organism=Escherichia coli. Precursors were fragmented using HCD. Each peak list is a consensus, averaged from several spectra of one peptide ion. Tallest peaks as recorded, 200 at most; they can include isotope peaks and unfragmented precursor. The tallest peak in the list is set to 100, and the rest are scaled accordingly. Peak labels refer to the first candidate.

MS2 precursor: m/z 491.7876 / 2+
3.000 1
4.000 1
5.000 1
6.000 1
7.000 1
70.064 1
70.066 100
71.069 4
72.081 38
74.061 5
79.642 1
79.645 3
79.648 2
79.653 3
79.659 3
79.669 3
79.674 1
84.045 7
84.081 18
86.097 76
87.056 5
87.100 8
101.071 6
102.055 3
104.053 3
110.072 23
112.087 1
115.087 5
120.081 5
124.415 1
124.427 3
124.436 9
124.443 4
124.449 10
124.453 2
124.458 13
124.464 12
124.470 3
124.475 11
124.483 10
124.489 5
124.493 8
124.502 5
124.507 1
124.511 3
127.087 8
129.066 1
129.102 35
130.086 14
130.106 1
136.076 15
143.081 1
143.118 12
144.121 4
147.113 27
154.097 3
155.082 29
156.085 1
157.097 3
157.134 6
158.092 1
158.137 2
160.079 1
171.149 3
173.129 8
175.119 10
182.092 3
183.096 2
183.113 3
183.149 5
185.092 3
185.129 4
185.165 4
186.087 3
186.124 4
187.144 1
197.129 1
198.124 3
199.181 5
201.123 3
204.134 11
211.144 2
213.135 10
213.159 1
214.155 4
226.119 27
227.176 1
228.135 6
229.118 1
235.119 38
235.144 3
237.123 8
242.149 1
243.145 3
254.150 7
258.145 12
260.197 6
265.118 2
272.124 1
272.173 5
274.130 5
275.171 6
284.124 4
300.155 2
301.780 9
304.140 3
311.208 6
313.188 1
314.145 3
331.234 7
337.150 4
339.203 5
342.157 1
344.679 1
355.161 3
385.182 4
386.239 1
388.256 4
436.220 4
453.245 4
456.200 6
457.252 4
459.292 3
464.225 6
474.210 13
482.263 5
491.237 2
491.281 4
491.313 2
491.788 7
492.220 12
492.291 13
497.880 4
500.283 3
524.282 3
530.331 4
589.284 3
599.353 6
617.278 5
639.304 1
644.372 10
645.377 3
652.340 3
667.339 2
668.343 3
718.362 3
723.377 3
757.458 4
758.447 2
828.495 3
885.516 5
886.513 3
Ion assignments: 147.113 is y1; 260.197 is y2; 331.234 is y3; 459.292 is y4; 530.331 is y5; 644.372 is y6; 757.458 is y7; 828.495 is y8; 885.516 is y9; 155.082 is b2; 226.119 is b3; 339.203 is b4; 453.245 is b5; 524.282 is b6; 652.340 is b7; 723.377 is b8; 129.102 is y1-H2O; 130.086 is y1-NH3; 436.220 is b5-NH3; 127.087 is a2; 198.124 is a3; 311.208 is a4; 491.788 is prec^2+; 242.149 is internal-GAL; 313.188 is internal-QAL; 314.145 is internal-NAQ; 385.182 is internal-NAQA; 70.066 is immonium P; 84.045 is immonium Q-NH3; 84.081 is immonium K-NH3; 86.097 is immonium L/I; 87.056 is immonium N; 101.071 is immonium Q; 71.069 is immonium P 13C; 87.100 is immonium L/I 13C; 130.106 is y1-H2O 13C; 156.085 is b2 13C; 645.377 is y6 13C; 886.513 is y9 13C
Peptide: PGALNAQALK (confidence 99%)
Mods: none | Explained intensity: 44% | Backbone bonds with an ion: 9 of 9 | Source protein: Ribonuclease BN (rbn, P0A8V0) | Position in protein: 156-165 | Organism: Escherichia coli | Stretches of unproven order: none